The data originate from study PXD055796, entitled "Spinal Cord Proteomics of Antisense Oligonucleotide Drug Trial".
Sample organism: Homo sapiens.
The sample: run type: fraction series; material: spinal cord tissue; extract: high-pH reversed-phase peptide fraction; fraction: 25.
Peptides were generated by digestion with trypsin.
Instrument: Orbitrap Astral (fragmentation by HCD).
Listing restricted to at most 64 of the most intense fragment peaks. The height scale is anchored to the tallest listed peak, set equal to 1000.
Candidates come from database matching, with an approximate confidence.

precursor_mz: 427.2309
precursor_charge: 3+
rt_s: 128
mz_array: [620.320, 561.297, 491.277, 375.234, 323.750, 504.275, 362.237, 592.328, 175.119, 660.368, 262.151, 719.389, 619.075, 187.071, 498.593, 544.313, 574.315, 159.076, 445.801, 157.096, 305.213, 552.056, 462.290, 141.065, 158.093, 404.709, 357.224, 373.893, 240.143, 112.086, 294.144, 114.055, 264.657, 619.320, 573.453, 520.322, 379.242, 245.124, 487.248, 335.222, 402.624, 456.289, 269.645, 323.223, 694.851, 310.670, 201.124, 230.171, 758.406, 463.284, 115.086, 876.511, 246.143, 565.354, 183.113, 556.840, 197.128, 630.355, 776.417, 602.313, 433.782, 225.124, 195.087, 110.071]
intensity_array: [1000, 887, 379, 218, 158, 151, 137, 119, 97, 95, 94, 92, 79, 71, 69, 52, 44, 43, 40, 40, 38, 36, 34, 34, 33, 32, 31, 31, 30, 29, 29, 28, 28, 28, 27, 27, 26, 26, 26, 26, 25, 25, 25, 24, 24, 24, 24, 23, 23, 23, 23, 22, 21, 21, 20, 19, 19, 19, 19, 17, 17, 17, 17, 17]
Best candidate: [TMTpro]-GEEVGELSR
Conf.: near certain, 99%
Explained intensity: 75%; Taxon: Homo sapiens; Neutral mass: 1278.671 Da; Stretches of unproven order: none
Interpreted peaks: R-17 immonium = 112.086; internal VG = 157.096; y1-17 = 158.093; internal GE-28 = 159.076; y1 = 175.119; internal LS-18 = 183.113; internal GE = 187.071; internal LS = 201.124; y2-17 = 245.124; y2 = 262.151; cleaved tag = 305.213; y3-18 = 357.224; b1 = 362.237; y3 = 375.234; a2 = 463.284; y4-17 = 487.248; b2 = 491.277; y4 = 504.275; y5 = 561.297; a3 = 592.328; b3-18 = 602.313; b3 = 620.320; y6 = 660.368; b4 = 719.389; b5-18 = 758.406; b5 = 776.417